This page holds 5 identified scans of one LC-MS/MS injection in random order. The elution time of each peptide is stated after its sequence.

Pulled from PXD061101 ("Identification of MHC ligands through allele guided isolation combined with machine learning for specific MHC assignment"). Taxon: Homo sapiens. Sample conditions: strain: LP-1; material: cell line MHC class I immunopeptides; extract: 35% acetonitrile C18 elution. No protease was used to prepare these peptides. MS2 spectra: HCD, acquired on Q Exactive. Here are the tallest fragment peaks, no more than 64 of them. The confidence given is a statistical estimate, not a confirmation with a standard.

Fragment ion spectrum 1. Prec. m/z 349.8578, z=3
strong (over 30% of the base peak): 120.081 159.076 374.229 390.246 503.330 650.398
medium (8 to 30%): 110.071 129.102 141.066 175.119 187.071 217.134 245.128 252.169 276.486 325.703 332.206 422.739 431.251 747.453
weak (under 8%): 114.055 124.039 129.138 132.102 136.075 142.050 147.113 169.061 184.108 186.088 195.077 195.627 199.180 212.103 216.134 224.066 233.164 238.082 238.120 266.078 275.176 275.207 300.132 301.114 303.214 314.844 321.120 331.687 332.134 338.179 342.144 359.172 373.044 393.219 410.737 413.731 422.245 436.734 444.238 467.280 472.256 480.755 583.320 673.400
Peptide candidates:
1. DANPFLSKR	very strong
Ions assigned: 374.23 is y6²⁺ | 159.08 is a2 | 503.33 is y4 | 650.40 is y5 | 120.08 is imm(F) | 390.25 is y3 | 217.13 is internal-PF-CO | 187.07 is b2 | 175.12 is y1 | 245.13 is internal-PF | 747.45 is y6 | 431.25 is y7²⁺ | 422.74 is y7-NH3²⁺ | 325.70 is y5²⁺ | 252.17 is y4²⁺ | 169.06 is b2-H2O | 186.09 is internal-AN | 184.11 is internal-NP-CO | 359.17 is internal-NPF | 422.25 is y7-H2O²⁺ | 212.10 is internal-NP | 301.11 is b3 | 303.21 is y2 | 472.26 is internal-NPFL | 195.63 is y3²⁺ | 216.13 is internal-SK
RT: 25.4 min

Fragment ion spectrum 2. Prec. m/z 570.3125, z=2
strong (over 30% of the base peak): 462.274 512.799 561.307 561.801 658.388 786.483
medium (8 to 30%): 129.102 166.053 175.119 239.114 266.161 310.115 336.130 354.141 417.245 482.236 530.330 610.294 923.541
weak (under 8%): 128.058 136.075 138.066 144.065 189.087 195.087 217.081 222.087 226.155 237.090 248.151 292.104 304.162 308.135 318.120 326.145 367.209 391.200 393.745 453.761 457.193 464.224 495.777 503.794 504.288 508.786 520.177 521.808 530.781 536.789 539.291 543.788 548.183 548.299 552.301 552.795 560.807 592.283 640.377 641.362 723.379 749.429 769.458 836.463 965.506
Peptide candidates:
1. DTHKQLLER	very strong
Ions assigned: 786.48 is y6 | 462.27 is y7²⁺ | 658.39 is y5 | 512.80 is y8²⁺ | 561.31 is parent-H2O²⁺ | 561.80 is parent-NH3²⁺ | 175.12 is y1 | 354.14 is b3 | 530.33 is y4 | 336.13 is b3-H2O | 482.24 is b4 | 266.16 is internal-HK | 239.11 is internal-TH | 923.54 is y7 | 417.25 is y3 | 610.29 is b5 | 304.16 is y2 | 641.36 is y5-NH3 | 965.51 is b8 | 189.09 is a2 | 393.75 is y6²⁺ | 640.38 is y5-H2O | 723.38 is b6 | 769.46 is y6-NH3 | 367.21 is internal-THK | 503.79 is y8-H2O²⁺ | 836.46 is b7 | 592.28 is b5-H2O | 504.29 is y8-NH3²⁺ | 453.76 is y7-NH3²⁺ | 464.22 is b4-H2O | 217.08 is b2 | 326.15 is a3
RT: 8.1 min

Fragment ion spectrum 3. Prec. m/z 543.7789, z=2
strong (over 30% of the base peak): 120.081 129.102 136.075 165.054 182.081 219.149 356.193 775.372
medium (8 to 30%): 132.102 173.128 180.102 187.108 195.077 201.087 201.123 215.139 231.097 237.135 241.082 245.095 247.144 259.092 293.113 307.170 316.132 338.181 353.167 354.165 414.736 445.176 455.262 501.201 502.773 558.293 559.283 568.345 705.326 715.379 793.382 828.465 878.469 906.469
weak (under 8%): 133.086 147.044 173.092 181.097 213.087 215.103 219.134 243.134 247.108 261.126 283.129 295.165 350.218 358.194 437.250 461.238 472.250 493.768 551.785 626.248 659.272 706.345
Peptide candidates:
1. EELM[Oxidation]LVHSL	very strong
Ions assigned: 356.19 is y3 | 568.35 is y5 | 231.10 is a2 | 715.38 is y6 | 354.17 is b3-H2O | 259.09 is b2 | 501.20 is b4-H2O | 241.08 is b2-H2O | 455.26 is y4 | 132.10 is y1 | 338.18 is y3-H2O | 828.47 is y7 | 201.12 is y2-H2O | 414.74 is y7²⁺ | 219.13 is y2 | 437.25 is y4-H2O | 350.22 is internal-LVH | 358.19 is y6²⁺
RT: 59.3 min

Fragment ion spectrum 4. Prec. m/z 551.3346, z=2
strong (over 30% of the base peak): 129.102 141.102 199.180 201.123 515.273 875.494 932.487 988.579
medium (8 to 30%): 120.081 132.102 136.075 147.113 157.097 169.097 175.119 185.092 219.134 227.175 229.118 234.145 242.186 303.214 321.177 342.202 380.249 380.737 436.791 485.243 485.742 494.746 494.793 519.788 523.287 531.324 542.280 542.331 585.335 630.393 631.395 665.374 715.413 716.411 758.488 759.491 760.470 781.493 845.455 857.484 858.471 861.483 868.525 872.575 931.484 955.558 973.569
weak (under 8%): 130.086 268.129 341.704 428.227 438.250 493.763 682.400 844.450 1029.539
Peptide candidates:
1. IIDGRILSSK	very strong
Ions assigned: 875.49 is y8 | 129.10 is y1-H2O | 199.18 is a2 | 988.58 is y9 | 494.79 is y9²⁺ | 542.33 is parent-H2O²⁺ | 147.11 is y1 | 760.47 is y7 | 380.74 is y7²⁺ | 227.18 is b2 | 868.53 is b8 | 781.49 is b7 | 321.18 is y3 | 234.15 is y2 | 857.48 is y8-H2O | 955.56 is b9 | 858.47 is y8-NH3 | 342.20 is b3 | 130.09 is y1-NH3 | 438.25 is y8²⁺
RT: 31.5 min

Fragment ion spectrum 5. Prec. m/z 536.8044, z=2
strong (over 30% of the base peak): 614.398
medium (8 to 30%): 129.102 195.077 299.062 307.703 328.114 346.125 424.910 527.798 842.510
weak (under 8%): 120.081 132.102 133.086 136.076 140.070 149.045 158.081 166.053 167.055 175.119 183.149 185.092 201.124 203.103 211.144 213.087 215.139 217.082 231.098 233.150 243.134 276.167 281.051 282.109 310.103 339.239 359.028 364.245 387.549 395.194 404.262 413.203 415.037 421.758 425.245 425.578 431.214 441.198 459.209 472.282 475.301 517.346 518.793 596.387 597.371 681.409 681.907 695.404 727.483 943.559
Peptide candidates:
1. ETDIPLKTR	very strong
Ions assigned: 614.40 is y5 | 346.13 is b3 | 307.70 is y5²⁺ | 527.80 is parent-H2O²⁺ | 842.51 is y7 | 328.11 is b3-H2O | 364.25 is y6²⁺ | 727.48 is y6 | 472.28 is y8²⁺ | 203.10 is a2 | 213.09 is b2-H2O | 404.26 is y3 | 431.21 is a4 | 517.35 is y4 | 175.12 is y1 | 231.10 is b2 | 276.17 is y2 | 597.37 is y5-NH3 | 183.15 is internal-IP-CO | 441.20 is b4-H2O | 339.24 is internal-PLK | 217.08 is internal-TD | 943.56 is y8 | 459.21 is b4 | 421.76 is y7²⁺ | 596.39 is y5-H2O | 211.14 is internal-IP
RT: 29.2 min